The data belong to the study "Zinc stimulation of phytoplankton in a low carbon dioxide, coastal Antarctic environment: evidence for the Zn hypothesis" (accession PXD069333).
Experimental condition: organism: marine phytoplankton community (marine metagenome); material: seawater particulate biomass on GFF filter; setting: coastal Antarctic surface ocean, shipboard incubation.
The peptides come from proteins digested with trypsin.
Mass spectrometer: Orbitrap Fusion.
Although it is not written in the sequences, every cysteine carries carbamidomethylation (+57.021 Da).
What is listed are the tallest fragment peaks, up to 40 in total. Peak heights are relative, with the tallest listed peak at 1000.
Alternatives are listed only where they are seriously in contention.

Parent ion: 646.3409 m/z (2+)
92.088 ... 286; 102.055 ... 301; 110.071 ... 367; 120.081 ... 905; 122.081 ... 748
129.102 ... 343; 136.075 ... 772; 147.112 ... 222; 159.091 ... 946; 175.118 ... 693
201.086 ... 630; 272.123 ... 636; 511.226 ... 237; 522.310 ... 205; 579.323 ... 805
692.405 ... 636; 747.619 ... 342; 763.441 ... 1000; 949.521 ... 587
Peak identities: 175.118 y1+, 579.323 y5+, 692.405 y6+, 763.441 y7+, 949.521 y8+, 201.086 b2+, 272.123 b3+, 511.226 b5-H2O+, 102.055 a1+, 136.075 imm Y, 159.091 imm W
Candidates:
  EAAAWALGYIAR, 99%
PTMs: none
Formula: C60H90N16O16
Explained intensity: 68%
Backbone bonds with an ion: 7 of 11
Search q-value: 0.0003
Order taken from the database: E1-A2, G8-A11